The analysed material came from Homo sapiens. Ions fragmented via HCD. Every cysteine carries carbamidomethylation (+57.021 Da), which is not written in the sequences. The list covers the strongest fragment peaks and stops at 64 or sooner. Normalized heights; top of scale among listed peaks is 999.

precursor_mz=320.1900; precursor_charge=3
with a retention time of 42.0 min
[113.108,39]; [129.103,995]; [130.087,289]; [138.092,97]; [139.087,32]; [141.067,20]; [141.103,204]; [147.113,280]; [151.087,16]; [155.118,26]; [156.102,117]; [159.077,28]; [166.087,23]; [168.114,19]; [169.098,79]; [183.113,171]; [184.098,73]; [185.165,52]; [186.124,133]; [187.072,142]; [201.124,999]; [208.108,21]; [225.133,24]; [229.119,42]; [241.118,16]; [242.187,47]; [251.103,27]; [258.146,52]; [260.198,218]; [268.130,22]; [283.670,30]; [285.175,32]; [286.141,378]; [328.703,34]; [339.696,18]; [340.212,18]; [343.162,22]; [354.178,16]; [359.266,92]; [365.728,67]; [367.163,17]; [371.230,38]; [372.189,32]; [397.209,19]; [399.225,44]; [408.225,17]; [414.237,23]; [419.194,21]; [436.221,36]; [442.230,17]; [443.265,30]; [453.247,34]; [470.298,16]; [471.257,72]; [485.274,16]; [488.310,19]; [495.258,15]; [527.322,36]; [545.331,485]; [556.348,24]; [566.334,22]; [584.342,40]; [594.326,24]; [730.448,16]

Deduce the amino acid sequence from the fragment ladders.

Precursor m/z = 320.1900, charge = 3+, neutral mass = 957.548 Da.

With water plus a proton (19.018) as the starting point, the y ladder from the C-terminus reads:
y1 147.113: +128.095 = K
y2 260.198: +113.085 = L/I
y3 359.266: +99.068 = V
y4 488.310: +129.044 = E
y5 545.331: +57.021 = G
y7 730.448: +185.117 = tentatively G + K, order unknown
Between the last y ion and the whole peptide (MH+): 228.11 = tentatively D + L/I, or E + V, or M + P, order unknown

Reading the b ions from the N-terminus, with a proton (1.007) as the start:
b2 229.119: +228.112 = tentatively D + L/I, or E + V, or M + P, order unknown
b3 286.141: +57.022 = G
b4 414.237: +128.096 = K
b5 471.257: +57.020 = G

The steps fix {228.112}GKGEVLK, where a mass stands for residues that they leave open. I and L are not distinguished.

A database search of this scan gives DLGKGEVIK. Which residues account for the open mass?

228.112: DL, 228.111 by calculation
Whole peptide: calculated 957.549 Da, measured 957.548.

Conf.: very high, 99%
Identified fragments:
  147.113 y1
  260.198 y2
  359.266 y3
  488.310 y4
  545.331 y5
  730.448 y7
  365.728 y7 2+
  229.119 b2
  286.141 b3
  414.237 b4
  471.257 b5
  129.103 y1-H2O
  130.087 y1-NH3
  242.187 y2-H2O
  470.298 y4-H2O
  527.322 y5-H2O
  328.703 y6-NH3 2+
  268.130 b3-H2O
  397.209 b4-NH3
  453.247 b5-H2O
  201.124 a2
  258.146 a3
  443.265 a5
  159.077 int. GE-CO
  186.124 int. GK
  187.072 int. GE
  372.189 int. GKGE
  399.225 int. GEVI